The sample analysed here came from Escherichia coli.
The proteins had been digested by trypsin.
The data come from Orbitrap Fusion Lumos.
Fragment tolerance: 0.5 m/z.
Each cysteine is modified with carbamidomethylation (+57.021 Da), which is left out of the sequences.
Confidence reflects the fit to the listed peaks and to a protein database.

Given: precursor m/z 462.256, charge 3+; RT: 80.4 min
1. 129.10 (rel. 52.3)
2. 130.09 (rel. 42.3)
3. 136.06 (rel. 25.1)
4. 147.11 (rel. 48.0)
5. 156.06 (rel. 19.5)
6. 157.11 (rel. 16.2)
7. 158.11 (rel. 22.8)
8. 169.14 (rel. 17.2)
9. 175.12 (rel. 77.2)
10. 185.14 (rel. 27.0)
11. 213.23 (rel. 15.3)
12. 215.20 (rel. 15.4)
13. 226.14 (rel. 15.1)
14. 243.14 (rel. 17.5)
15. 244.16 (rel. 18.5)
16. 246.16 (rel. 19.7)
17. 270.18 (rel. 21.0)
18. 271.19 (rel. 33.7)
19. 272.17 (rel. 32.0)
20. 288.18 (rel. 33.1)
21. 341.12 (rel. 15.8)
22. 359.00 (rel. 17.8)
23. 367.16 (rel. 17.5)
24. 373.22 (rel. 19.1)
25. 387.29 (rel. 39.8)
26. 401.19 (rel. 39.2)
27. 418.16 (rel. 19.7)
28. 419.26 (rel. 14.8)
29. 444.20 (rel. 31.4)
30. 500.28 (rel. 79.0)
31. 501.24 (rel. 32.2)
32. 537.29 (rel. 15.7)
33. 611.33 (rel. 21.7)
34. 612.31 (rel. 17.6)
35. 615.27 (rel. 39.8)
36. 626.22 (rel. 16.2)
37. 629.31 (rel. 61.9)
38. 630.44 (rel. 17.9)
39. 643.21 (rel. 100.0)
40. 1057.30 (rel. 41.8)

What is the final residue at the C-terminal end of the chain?
Arginine, i.e. R.

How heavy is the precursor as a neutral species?
With 1.00728 as the proton mass, (m/z − 1.00728) × 3 = 1383.746 Da.

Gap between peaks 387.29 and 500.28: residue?
The observed gap, 112.99, agrees with the residue mass of leucine or isoleucine (L/I), 113.08.

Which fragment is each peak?
175.12 [y1] | 288.18 [y2] | 387.29 [y3] | 500.28 [y4] | 629.31 [y5] | 615.27 [y10++] | 401.19 [b3] | 643.21 [b5] | 158.11 [y1-NH3] | 270.18 [y2-H2O] | 271.19 [y2-NH3] | 611.33 [y5-H2O] | 626.22 [b5-NH3] | 129.10 [a1] | 244.16 [a2] | 373.22 [a3] | 501.24 [y4 iso1] | 630.44 [y5 iso1]

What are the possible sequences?
- RDEQNLELVLR (prob. 99%)

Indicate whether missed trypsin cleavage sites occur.
1, C-terminal to R1.

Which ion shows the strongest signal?
The ion b5 gives the peak at m/z 643.21; it corresponds to the first 5 residues (RDEQN), charge 1+.